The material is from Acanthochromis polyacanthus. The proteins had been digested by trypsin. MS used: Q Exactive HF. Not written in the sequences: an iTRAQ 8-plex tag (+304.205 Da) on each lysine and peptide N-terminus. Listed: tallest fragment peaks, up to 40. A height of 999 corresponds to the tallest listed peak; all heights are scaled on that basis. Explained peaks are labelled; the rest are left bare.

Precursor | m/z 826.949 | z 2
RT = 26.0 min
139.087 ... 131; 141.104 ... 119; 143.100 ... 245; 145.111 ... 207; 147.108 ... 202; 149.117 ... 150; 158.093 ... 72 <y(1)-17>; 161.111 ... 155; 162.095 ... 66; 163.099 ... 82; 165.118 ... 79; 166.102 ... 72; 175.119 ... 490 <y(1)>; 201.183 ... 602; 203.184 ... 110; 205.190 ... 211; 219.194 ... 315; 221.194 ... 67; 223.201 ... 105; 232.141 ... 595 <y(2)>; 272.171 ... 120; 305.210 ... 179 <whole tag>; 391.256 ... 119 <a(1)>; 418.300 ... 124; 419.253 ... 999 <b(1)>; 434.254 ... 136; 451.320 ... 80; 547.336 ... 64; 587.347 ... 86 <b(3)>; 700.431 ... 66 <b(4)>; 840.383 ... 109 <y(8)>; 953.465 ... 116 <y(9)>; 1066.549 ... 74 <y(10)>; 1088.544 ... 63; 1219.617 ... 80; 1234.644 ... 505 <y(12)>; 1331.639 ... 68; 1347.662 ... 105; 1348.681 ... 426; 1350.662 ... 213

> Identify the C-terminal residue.
Arginine, i.e. R.

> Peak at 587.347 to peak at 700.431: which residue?
They sit 113.084 apart, and that matches leucine or isoleucine (L/I) (residue mass 113.084).

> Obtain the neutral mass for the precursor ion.
1651.883 Da, obtained as 2 × (m/z − 1.00728).

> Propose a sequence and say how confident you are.
* NPALLSTASFDGR (very high, 99%)

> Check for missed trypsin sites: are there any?
None present.

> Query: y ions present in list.
y1, y2, y8, y9, y10 and y12.

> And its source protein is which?
Protein transport protein Sec31A (A0A3Q1GKV2), residues 314 to 326.